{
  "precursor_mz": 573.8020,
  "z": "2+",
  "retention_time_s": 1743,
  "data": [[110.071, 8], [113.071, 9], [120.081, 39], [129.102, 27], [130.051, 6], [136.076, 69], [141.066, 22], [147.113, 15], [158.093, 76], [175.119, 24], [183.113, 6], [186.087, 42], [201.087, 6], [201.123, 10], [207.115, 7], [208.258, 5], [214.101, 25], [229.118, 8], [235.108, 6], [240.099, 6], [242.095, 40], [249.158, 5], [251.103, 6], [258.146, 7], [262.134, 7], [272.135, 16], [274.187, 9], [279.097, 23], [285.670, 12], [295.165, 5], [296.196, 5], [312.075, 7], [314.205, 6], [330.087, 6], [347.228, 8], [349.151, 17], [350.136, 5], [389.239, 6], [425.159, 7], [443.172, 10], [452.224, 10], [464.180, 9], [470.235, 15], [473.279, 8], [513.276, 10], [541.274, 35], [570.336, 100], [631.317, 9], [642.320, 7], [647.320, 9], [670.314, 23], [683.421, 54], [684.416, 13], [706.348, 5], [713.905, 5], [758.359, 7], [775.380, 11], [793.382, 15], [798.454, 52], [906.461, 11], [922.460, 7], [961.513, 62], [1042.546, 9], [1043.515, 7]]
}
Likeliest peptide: NAYDLPQAVR
Estimated probability: 0.99
Modifications: none | Elemental formula: C50H79N15O16 | Calculated mass: 1145.5829 Da | Matched intensity: 54% | Backbone bonds with an ion: 7 of 9 | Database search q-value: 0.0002 | Neutral mass: 1145.589 Da | Residues the ladder does not order: N1-A2, Q7-A8
Ions assigned:
175.119	y1
274.187	y2
473.279	y4
570.336	y5
285.670	y5++
683.421	y6
798.454	y7
961.513	y8
186.087	b2
349.151	b3
464.180	b4
158.093	a2
201.123	int(DL-CO)
207.115	int(AY-CO)
229.118	int(DL)
235.108	int(AY)
251.103	int(YD-CO)
279.097	int(YD)
350.136	int(AYD)
136.076	Y immonium

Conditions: Enzyme: trypsin. Acquisition details: instrument Q Exactive, fragmentation HCD.